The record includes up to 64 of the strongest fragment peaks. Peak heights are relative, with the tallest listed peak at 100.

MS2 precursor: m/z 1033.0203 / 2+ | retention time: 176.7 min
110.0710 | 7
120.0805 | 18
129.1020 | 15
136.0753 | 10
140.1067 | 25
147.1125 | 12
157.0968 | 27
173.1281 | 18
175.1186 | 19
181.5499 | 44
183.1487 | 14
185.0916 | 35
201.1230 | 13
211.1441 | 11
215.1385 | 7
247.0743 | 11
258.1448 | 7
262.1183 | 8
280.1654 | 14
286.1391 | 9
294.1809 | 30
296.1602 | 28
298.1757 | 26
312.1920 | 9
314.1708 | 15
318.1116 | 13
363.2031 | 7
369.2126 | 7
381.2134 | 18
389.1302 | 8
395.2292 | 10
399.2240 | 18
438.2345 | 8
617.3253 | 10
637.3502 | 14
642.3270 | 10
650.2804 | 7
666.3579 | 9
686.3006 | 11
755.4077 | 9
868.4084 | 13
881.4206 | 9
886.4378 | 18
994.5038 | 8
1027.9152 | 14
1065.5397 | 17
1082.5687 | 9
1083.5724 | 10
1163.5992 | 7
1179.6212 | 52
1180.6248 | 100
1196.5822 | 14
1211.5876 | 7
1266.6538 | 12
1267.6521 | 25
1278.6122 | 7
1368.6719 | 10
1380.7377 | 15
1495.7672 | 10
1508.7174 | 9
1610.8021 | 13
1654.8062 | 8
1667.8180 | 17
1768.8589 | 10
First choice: SPITGN(+0.98)DLSPPVSFNLMFK
Conf.: 85%
Monoisotopic mass: 2064.0238 Da; Matched intensity: 39%; Bond coverage: 9 of 18; Protein's organism: Homo sapiens; Precursor neutral mass: 2064.026 Da; Residues the ladder does not order: S1-P2, G5-D7, P11-M17
Peak annotations:
110.0710 | 7 "none"
120.0805 | 18 "imm(F)"
129.1020 | 15 "y_1-H2O"
136.0753 | 10 "none"
140.1067 | 25 "none"
147.1125 | 12 "y_1"
157.0968 | 27 "a_2"
173.1281 | 18 "none"
175.1186 | 19 "none"
181.5499 | 44 "none"
183.1487 | 14 "none"
185.0916 | 35 "b_2"
201.1230 | 13 "none"
211.1441 | 11 "none"
215.1385 | 7 "none"
247.0743 | 11 "none"
258.1448 | 7 "none"
262.1183 | 8 "none"
280.1654 | 14 "b_3-H2O"
286.1391 | 9 "none"
294.1809 | 30 "y_2"
296.1602 | 28 "none"
298.1757 | 26 "b_3"
312.1920 | 9 "int(PIT)"
314.1708 | 15 "none"
318.1116 | 13 "none"
363.2031 | 7 "none"
369.2126 | 7 "int(PITG)"
381.2134 | 18 "b_4-H2O"
389.1302 | 8 "int(TGN(+0.98)D)"
395.2292 | 10 "int(LSPP)"
399.2240 | 18 "b_4"
438.2345 | 8 "b_5-H2O"
617.3253 | 10 "none"
637.3502 | 14 "none"
642.3270 | 10 "int(PPVSFN)"
650.2804 | 7 "none"
666.3579 | 9 "none"
686.3006 | 11 "b_7"
755.4077 | 9 "none"
868.4084 | 13 "b_9-H2O"
881.4206 | 9 "none"
886.4378 | 18 "none"
994.5038 | 8 "none"
1027.9152 | 14 "none"
1065.5397 | 17 "y_9-NH3"
1082.5687 | 9 "y_9"
1083.5724 | 10 "y_9+i"
1163.5992 | 7 "none"
1179.6212 | 52 "y_10"
1180.6248 | 100 "none"
1196.5822 | 14 "none"
1211.5876 | 7 "none"
1266.6538 | 12 "y_11"
1267.6521 | 25 "none"
1278.6122 | 7 "none"
1368.6719 | 10 "none"
1380.7377 | 15 "none"
1495.7672 | 10 "none"
1508.7174 | 9 "none"
1610.8021 | 13 "none"
1654.8062 | 8 "none"
1667.8180 | 17 "none"
1768.8589 | 10 "none"

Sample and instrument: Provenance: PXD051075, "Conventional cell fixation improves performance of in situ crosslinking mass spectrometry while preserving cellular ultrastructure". Species listed for the study: Escherichia coli and Homo sapiens. The sample: strain: A549; material: cells; treatment: no fixation; dose: 1 mM labeling reagent; time: 30 min labeling; medium: Ham's F-12K with 10% FBS. Digest: trypsin. Spectra from Orbitrap Eclipse, fragmentation method HCD.